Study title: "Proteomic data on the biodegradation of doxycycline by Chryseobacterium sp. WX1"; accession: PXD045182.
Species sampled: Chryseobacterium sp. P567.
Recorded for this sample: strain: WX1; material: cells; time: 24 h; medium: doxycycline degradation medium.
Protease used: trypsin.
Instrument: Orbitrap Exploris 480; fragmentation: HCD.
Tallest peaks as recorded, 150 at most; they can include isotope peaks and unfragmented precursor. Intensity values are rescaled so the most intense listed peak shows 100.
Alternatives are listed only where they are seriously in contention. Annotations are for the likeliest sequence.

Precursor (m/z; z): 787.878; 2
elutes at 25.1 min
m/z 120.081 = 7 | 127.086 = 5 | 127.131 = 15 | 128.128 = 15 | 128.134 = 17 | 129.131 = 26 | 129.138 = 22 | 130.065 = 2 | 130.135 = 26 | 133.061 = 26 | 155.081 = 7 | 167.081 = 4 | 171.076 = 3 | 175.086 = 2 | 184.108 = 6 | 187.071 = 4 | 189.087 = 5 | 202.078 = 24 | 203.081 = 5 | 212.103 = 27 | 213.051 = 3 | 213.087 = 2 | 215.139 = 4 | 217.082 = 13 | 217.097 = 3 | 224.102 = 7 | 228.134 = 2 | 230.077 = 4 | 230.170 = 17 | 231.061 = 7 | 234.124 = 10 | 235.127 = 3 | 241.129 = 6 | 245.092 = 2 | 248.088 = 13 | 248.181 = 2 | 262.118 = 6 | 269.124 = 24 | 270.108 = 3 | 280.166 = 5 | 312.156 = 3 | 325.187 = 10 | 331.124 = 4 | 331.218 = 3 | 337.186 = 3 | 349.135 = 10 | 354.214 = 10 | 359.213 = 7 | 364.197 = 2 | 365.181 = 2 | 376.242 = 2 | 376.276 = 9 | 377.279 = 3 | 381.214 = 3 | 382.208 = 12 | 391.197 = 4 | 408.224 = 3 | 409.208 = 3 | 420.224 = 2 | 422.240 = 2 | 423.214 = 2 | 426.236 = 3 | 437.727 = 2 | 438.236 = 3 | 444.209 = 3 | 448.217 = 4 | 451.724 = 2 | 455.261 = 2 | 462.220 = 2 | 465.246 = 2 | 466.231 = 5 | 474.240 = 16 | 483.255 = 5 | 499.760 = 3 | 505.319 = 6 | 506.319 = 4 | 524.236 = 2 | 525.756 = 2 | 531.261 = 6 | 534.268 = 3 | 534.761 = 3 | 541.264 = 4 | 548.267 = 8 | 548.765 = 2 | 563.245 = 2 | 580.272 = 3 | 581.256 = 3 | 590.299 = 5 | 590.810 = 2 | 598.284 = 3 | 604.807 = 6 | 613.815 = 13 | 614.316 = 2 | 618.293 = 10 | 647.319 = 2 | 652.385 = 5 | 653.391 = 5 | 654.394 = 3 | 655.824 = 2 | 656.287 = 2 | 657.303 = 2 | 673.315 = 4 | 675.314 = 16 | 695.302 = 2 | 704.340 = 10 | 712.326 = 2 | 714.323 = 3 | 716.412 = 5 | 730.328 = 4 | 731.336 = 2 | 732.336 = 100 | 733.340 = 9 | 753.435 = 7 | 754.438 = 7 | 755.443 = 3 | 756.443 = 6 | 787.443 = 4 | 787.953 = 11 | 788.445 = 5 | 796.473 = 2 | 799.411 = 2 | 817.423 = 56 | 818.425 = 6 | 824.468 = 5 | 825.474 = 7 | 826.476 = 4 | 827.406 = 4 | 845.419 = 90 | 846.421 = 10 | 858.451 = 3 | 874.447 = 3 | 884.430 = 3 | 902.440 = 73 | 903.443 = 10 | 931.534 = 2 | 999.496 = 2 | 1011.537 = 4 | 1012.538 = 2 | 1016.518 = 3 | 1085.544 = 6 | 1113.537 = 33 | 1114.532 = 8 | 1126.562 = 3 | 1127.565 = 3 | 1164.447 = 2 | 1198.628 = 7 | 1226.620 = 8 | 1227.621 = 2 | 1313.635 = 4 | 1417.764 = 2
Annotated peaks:
133.061: y1 +N
248.088: y2 +D
349.135: y3 +T
462.220: y4 +L
673.315: y6 +PN
359.213: b1 +[TMT6plex]-E
474.240: b2 +D
531.261: b3 +G
618.293: b4 +S
675.314: b5 +G
732.336: b6 +G
845.419: b7 +I
902.440: b8 +G
999.496: b9 +P
1113.537: b10 +N
1226.620: b11 +L
230.077: y2-H2O
231.061: y2-NH3
331.124: y3-H2O
444.209: y4-H2O
656.287: y6-NH3
712.326: y7-H2O
657.303: b5-H2O
714.323: b6-H2O
827.406: b7-H2O
884.430: b8-H2O
331.218: a1
590.299: a4
647.319: a5
704.340: a6
817.423: a7
874.447: a8
1085.544: a10
1198.628: a11
127.086: int(GP-CO)
155.081: int(GP)
184.108: int(PN-CO)
189.087: int(TD-CO)
212.103: int(PN)
215.139: int(LT)
217.082: int(TD)
228.134: int(NL)
269.124: int(GPN)
325.187: int(PNL)
382.208: int(IGPN)
426.236: int(PNLT)
541.264: int(PNLTD)
230.170: whole tag
127.131: reporter
128.128: reporter
128.134: reporter
129.131: reporter
129.138: reporter
130.135: reporter
733.340: b6 M+1
818.425: a7 M+1
846.421: b7 M+1
903.443: b8 M+1
1114.532: b10 M+1
1227.621: b11 M+1
Candidate: [TMT6plex]-EDGSGGIGPNLTDN [99%]
PTMs: a TMT 6/10/11-plex tag on the N-terminus
Calculated mass: 1573.7423 Da
Intensity explained: 70%
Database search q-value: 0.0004
Cleavage: one end was not made by the enzyme
Stretches of unproven order: none